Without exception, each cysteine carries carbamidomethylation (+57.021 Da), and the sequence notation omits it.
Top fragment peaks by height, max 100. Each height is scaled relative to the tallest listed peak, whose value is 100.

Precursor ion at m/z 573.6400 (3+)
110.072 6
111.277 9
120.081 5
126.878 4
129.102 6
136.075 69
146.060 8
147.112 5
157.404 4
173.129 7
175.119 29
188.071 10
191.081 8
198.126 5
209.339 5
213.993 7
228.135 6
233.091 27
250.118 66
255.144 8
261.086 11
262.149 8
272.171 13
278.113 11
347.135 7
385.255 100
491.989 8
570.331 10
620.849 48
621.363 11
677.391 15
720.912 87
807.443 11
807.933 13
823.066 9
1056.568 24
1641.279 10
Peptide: NYSITIRQEIDIPR via the M+1 peak
Estimated confidence: 60%
Other possibilities: N[Deamidated]YSITIRQEIDIPR, 30%
The extra dalton could be deamidation or an isotope peak.
Peaks accounted for (best match): 175.119 is y1 | 272.171 is y2 | 385.255 is y3 | 570.331 is y9++ | 620.849 is y10++ | 677.391 is y11++ | 720.912 is y12++ | 278.113 is b2 | 255.144 is y2-NH3 | 261.086 is b2-NH3 | 347.135 is b3-H2O | 250.118 is a2 | 136.075 is imm Y

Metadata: Sample source (organism): Homo sapiens. The proteins were cleaved with trypsin. Peptides were fragmented with HCD.